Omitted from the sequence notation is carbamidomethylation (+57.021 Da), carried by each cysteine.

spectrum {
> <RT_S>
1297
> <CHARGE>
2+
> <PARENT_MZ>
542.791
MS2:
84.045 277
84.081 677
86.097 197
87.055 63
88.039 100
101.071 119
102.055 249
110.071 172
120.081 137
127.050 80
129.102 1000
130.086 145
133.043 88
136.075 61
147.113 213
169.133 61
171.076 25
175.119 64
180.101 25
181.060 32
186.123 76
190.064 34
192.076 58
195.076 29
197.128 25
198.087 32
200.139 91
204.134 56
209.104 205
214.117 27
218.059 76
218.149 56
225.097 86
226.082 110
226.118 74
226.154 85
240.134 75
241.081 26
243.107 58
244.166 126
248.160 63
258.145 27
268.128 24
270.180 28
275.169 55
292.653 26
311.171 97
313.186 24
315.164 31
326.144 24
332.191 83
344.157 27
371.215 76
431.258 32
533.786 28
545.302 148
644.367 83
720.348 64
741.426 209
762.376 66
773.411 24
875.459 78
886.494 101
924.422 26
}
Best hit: QNTPVNVNAK
Estimated probability: 99%
Competing matches: none found
Formula: C45H77N15O16
Calculated mass: 1083.5673 Da
Source protein: SLC39A14 (MEDL_23502, A0A8S3RJ33)
Observed mass: 1083.567 Da
Residues whose order the peaks leave open: Q1-N2
Labelled peaks: 147.113 [y1], 218.149 [y2], 332.191 [y3], 431.258 [y4], 545.302 [y5], 644.367 [y6], 741.426 [y7], 371.215 [y7 2+], 243.107 [b2], 344.157 [b3], 129.102 [y1-H2O], 130.086 [y1-NH3], 200.139 [y2-H2O], 315.164 [y3-NH3], 225.097 [b2-H2O], 226.082 [b2-NH3], 326.144 [b3-H2O], 101.071 [a1], 533.786 [parent-H2O 2+], 311.171 [int(PVN)], 313.186 [int(VNV)], 84.045 [imm(Q-NH3)], 84.081 [imm(K-NH3)], 87.055 [imm(N)]

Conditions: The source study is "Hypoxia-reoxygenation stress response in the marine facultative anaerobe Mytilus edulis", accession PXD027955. The sample was prepared from Mytilus edulis. Sample details: material: digestive gland mitochondria; extract: phosphoprotein enrichment; treatment: normoxic control. The digest was prepared with trypsin. The experiment used Q Exactive as its mass spectrometer.